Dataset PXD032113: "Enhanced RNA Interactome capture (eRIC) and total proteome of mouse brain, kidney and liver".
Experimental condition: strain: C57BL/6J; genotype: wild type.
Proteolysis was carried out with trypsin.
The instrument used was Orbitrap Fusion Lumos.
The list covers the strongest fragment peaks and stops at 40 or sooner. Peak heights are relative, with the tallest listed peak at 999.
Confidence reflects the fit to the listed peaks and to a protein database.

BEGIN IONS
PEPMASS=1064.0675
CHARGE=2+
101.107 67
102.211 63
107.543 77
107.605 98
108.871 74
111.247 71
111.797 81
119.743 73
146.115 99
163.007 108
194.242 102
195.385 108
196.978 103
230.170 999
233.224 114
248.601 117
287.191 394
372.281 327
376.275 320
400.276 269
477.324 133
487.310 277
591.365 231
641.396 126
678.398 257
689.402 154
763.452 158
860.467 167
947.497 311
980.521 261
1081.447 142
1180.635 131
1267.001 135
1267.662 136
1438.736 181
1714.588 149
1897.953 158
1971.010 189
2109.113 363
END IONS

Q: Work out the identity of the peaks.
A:
intact tag 230.170
b1 287.191
a2 372.281
y1 376.275
b2 400.276
y2 477.324
b3 487.310
y3 591.365
y4 678.398
b5 689.402
b7 860.467
b8 947.497
y7 980.521
y9 1180.635
y10 1267.662
y12 1438.736

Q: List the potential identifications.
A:
1. (tmt)-GLSTTGNSSLNSTSNTK(tmt) (near certain, 99%)

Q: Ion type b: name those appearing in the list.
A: b1, b2, b3, b5, b7 and b8.

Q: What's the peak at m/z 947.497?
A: At m/z 947.497: b8, corresponding to the first 8 residues (GLSTTGNS), charge 1+.

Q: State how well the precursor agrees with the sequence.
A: Error -0.8 ppm vs. calculated m/z 1064.0683.